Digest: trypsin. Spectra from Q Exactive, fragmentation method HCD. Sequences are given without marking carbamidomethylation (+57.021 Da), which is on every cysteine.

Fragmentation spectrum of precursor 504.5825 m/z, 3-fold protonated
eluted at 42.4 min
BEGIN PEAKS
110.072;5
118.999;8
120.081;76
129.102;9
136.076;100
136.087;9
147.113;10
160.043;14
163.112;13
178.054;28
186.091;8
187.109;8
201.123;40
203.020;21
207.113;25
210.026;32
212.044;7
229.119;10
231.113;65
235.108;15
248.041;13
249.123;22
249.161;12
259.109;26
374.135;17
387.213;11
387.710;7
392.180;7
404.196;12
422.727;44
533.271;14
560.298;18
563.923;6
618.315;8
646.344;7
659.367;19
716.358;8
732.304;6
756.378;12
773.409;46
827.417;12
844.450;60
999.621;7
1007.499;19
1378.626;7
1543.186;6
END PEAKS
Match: EFDLYANVRPCK, very high
Modified residues: only the fixed ones | Chemical formula: C67H102N18O20S | Monoisotopic mass: 1510.7238 Da | Explained intensity: 67% | Order not shown by the fragments: E1-F2, D3-L4, P10-C11
Fragment ions: 120.081 imm. F; 129.102 y1-H2O; 136.076 imm. Y; 147.113 y1; 201.123 internal DL-CO; 207.113 internal YA-CO; 229.119 internal DL; 235.108 internal YA; 249.123 a2; 259.109 b2-H2O; 374.135 b3-H2O; 387.213 y6²⁺; 392.180 internal DLY; 404.196 y3; 422.727 y7²⁺; 560.298 y4; 618.315 y10²⁺; 659.367 y5; 756.378 y6-NH3; 773.409 y6; 827.417 y7-NH3; 844.450 y7; 1007.499 y8